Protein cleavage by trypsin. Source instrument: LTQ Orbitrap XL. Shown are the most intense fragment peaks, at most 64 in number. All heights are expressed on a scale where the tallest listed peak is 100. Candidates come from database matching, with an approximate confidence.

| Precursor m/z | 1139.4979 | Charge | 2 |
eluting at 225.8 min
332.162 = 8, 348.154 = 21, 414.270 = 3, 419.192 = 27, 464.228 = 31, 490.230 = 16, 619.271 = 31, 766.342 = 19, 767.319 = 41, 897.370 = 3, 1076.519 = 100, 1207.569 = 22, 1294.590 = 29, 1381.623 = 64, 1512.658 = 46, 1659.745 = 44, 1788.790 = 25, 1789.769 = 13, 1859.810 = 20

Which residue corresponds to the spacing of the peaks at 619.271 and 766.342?
The gap equals 147.071 and corresponds to phenylalanine (F), which has a residue mass of 147.068.

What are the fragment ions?
464.228 (y4+); 767.319 (y7+ +GMD); 1076.519 (y10+ +PLV); 1207.569 (y11+ +M); 1294.590 (y12+ +S); 1381.623 (y13+ +S); 1512.658 (y14+ +M); 1659.745 (y15+ +F); 1788.790 (y16+ +E); 1859.810 (y17+ +A); 348.154 (b3+ +SPY); 419.192 (b4+ +A); 490.230 (b5+ +A); 619.271 (b6+ +E); 766.342 (b7+ +F); 897.370 (b8+ +M); 332.162 (int. PYA)

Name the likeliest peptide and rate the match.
{"SPYAAEFMSSMPLVGMDGTMR": 0.90}

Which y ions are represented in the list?
y4, y7, y10, y11, y12, y13, y14, y15, y16 and y17.